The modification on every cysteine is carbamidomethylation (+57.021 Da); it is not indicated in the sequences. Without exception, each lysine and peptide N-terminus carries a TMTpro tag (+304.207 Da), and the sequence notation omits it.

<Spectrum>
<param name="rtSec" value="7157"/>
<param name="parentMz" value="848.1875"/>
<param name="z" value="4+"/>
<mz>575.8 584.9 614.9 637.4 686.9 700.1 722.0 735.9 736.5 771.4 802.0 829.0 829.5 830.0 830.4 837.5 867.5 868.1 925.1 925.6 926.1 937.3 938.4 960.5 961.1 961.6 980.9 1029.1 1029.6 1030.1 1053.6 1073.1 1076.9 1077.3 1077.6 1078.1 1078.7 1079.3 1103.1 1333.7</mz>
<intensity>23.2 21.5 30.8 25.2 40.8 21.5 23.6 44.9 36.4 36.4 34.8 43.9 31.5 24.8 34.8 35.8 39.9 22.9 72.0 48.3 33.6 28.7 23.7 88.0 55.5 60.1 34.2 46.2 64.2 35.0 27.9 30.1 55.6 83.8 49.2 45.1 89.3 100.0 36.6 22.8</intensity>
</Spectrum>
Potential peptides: {"AFNAETFTFHADMCTLSEKEK": "99%"}
Modified residues: only the fixed ones
Chemical formula: C132[13C]21H236N30[15N]6O45S2
Share of listed intensity explained: 26%
Bonds covered: 7 of 20
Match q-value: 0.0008
Fragment assignments: y(11)(2+) 960.5 | y(10)(2+) 925.1 | y(12)(2+) 1029.1 | b(10)(2+) 735.9 | b(12)(2+) 829.0 | b(11)(2+) 771.4 | b(5) 837.5 | b(3) 637.4 | y(7)(2+) 722.0 | b(9) 1333.7

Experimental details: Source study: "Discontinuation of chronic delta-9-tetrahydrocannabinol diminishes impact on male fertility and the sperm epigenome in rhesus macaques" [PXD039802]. The biological material was derived from Macaca mulatta. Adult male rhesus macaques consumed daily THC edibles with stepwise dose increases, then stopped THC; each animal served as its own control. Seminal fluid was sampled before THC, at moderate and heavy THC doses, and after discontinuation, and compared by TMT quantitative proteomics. Seminal fluid proteins digested on S-Trap micro with trypsin, labelled with TMTpro 18-plex in two plexes with pooled references; 2D reversed-phase fractionation (20 fractions), 140-min LC, Orbitrap Fusion SPS-MS3. Sample conditions: run type: fraction series; material: seminal fluid; mixed conditions: pre-THC, moderate THC, heavy THC and post-discontinuation samples plus pooled reference. The enzyme used for digestion was trypsin. For these measurements the instrument was Orbitrap Fusion. MS2 resolution: low (0.5 m/z tolerance).